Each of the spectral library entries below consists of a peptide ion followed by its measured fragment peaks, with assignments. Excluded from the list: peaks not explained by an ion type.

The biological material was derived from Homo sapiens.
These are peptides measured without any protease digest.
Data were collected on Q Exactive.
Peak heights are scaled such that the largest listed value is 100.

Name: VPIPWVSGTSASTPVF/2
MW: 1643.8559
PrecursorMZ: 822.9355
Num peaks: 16
120.0801 7 immonium F
166.0857 7 y1
169.1336 69 a2
197.1282 85 b2
211.1445 5 PI internal
265.1560 9 y2
310.2140 11 b3
362.2062 100 y3
383.2078 25 PWV internal
593.3489 7 b5
692.4102 14 b6
1006.5369 9 b10-H2O
1077.5558 10 b11-H2O
1095.5774 11 b11
1164.6064 14 b12-H2O
1265.6420 40 b13-H2O
Assignment confidence: 99%

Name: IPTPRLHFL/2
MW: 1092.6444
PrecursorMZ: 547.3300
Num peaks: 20
120.0808 16 immonium F
132.1018 2 y1
171.1126 5 PT-CO internal
183.1493 4 a2
199.1077 6 PT internal
211.1437 4 b2
279.1699 8 y2
312.1925 2 b3
416.2318 2 y3
702.4072 19 PTPRLH internal
765.4374 1 y6-NH3
782.4669 47 y6
787.4939 6 a7
815.4886 18 b7
865.5072 5 y7-H2O
883.5140 29 y7
934.5615 3 a8
962.5538 13 b8
980.5692 100 y8
1093.6520 43 parent
Assignment confidence: 99%

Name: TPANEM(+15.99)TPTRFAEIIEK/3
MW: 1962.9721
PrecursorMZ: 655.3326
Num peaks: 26
120.0804 2 immonium F
129.1017 4 y1-H2O
130.0861 3 y1-NH3
141.1022 2 PA-CO internal
147.1125 5 y1
169.0972 3 PA internal
171.1127 7 a2
199.1079 6 b2
252.1332 2 b3-H2O
258.1455 5 y2-H2O
270.1455 3 b3
276.1553 5 y2
384.1868 1 b4
389.2379 2 y3
602.3388 3 y10²⁺
621.6487 2 y16³⁺
652.8629 3 y11²⁺
788.3779 3 b14²⁺
790.9026 3 y13²⁺
1451.7509 6 y12
1462.6692 8 b13
1630.8350 11 y14-CH4SO
1694.8423 38 y14
1765.8790 40 y15
1798.9222 9 y16-CH4SO
1862.9264 100 y16
Assignment confidence: 99%

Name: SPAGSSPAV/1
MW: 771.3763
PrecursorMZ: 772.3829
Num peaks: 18
185.0919 7 b2
256.1279 8 b3
286.1758 63 y3
295.1396 4 b4-H2O
313.1510 16 b4
373.2079 30 y4
382.1718 14 b5-H2O
400.1821 22 b5
459.2178 8 a6
469.2041 100 b6-H2O
487.2141 83 b6
517.2612 9 y6
566.2567 4 b7-H2O
588.2969 7 y7
637.2971 9 b8-H2O
655.2983 27 b8
685.3533 15 y8
754.3735 20 parent-H2O
Assignment confidence: 99%